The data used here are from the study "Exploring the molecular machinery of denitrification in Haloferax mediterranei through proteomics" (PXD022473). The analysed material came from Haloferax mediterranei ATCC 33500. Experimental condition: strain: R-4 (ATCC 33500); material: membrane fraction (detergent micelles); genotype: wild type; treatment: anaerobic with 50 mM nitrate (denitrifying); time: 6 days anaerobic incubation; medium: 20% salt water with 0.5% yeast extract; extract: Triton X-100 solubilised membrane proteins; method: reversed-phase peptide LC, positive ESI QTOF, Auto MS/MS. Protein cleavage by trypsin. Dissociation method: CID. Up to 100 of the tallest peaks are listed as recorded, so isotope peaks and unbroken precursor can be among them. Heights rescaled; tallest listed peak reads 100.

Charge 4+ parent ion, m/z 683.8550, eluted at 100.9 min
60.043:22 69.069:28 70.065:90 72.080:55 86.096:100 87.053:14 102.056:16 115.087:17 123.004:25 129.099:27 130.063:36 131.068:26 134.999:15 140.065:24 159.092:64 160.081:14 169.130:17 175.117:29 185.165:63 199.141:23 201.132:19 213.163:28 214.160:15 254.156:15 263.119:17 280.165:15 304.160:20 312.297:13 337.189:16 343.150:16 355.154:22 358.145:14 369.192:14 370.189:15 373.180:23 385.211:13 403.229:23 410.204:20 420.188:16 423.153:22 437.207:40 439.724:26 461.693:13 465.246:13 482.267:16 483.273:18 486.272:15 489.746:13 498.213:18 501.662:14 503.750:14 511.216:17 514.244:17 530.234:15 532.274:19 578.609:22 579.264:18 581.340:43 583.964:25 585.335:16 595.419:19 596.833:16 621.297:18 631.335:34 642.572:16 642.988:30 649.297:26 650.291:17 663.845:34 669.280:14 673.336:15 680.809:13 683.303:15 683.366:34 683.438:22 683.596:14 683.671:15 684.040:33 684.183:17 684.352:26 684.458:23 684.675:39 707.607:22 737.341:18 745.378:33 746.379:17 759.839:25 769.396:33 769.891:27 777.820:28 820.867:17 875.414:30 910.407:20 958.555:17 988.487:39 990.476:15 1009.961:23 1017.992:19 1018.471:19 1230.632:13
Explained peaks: 175.117 = y1 +R; 304.160 = y2 +E; 403.229 = y3 +V; 532.274 = y4 +E; 631.335 = y5 +V; 745.378 = y6 +N; 988.487 = y8 +GW; 663.845 = y11^2 +PQI; 769.396 = y14^2 +PGG; 875.414 = y16^2 +PD; 1017.992 = y19^2 +PTS; 213.163 = b2 +VL; 482.267 = b4-H2O; 581.340 = b5-H2O; 185.165 = a2; 385.211 = internal-VPTS; 486.272 = internal-WTVV; 70.065 = immonium P; 72.080 = immonium V; 86.096 = immonium L/I; 102.056 = immonium E; 159.092 = immonium W; 746.379 = y6 M+1
Proposed peptides:
* VLWTVVPTSPDPGGPQIGWNVEVER, 99%
Modified residues: none; Calculated monoisotopic mass: 2731.3970 Da; Matched intensity: 35%; Backbone bonds with an ion: 12 of 24; Precursor neutral mass: 2731.391 Da